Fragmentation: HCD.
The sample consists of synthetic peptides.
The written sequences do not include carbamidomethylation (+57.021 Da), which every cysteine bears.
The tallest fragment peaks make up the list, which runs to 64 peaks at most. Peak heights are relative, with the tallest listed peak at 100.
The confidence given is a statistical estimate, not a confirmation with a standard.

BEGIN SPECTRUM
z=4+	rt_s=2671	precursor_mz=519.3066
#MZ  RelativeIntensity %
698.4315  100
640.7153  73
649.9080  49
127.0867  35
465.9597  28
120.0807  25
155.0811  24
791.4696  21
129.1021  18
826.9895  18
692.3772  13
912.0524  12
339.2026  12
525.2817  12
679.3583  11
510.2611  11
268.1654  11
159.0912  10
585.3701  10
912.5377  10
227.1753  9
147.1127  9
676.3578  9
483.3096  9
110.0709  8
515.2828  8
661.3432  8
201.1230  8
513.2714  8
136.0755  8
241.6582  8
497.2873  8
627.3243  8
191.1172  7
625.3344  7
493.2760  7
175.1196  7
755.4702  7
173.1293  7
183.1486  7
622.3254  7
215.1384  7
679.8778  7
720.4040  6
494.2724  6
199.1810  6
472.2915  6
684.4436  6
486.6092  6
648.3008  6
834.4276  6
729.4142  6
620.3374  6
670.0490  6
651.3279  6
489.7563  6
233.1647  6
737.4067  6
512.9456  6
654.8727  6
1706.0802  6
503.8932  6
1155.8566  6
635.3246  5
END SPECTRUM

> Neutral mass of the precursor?
The value is 2073.197 Da, the product of (m/z − 1.00728) and 4.

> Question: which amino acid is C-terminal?
The residue is arginine (R).

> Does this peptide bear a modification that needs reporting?
No, there is none to report.

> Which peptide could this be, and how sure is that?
{"GPPGLAWPPVHRTLLPPIR": 0.99}

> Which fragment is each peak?
y1 at 175.1196, y4 2+ at 241.6582, y8 2+ at 483.3096, y11 2+ at 649.9080, y12 2+ at 698.4315, y12 3+ at 465.9597, y13 2+ at 791.4696, y14 2+ at 826.9895, y16 2+ at 912.0524, y17 3+ at 640.7153, b2 at 155.0811, b6 at 493.2760, b7 at 679.3583, b7-H2O at 661.3432, a2 at 127.0867, LL-CO internal at 199.1810, TL internal at 215.1384, LL internal at 227.1753, PGL internal at 268.1654, PGLA internal at 339.2026, PGLAW internal at 525.2817, immonium H at 110.0709, immonium W at 159.0912

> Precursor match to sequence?
The calculated m/z is 519.3073, so the error is -1.3 ppm.

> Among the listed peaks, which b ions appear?
b2, b6 and b7.

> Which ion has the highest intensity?
That peak, m/z 698.4315, is y12 2+: the last 12 residues (PPVHRTLLPPIR), charge 2+.